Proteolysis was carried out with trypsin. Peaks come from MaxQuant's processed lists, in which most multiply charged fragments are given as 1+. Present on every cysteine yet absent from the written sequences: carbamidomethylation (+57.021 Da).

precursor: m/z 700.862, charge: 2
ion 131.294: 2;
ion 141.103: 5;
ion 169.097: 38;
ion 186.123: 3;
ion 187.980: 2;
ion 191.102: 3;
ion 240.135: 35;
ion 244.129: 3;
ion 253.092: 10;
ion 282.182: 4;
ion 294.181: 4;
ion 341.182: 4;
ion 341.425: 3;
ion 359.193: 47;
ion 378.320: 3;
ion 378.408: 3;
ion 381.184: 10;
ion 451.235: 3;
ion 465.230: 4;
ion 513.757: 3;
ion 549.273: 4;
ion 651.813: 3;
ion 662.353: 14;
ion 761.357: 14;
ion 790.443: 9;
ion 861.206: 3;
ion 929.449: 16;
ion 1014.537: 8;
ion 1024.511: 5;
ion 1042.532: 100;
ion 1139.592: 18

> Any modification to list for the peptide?
No modification to report.

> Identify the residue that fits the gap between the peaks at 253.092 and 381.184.
The spacing of 128.092 matches lysine (K), whose residue mass is 128.095.

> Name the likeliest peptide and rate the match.
HDKPPDAPALPAAT
Est. probability: 99%
Runners-up: nothing close

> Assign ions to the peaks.
  1042.532 b10
  359.193 y4
  169.097 int(AP)
  240.135 int(APA)
  1139.592 b11
  929.449 b9
  761.357 b7
  253.092 b2
  381.184 b3
  1014.537 a10
  1024.511 b10-H2O
  141.103 int(AP-CO)
  282.182 int(PAL)
  341.182 y4-H2O
  465.230 b9²⁺
  191.102 y2
  244.129 y3-H2O

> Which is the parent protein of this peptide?
GTP-binding protein 1 (LOC113504522, A0A7E5WPH0, Trichoplusia ni), residues 606 to 619.

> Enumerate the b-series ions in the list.
b2, b3, b7, b9, b10 and b11.

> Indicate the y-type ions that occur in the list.
y2 and y4.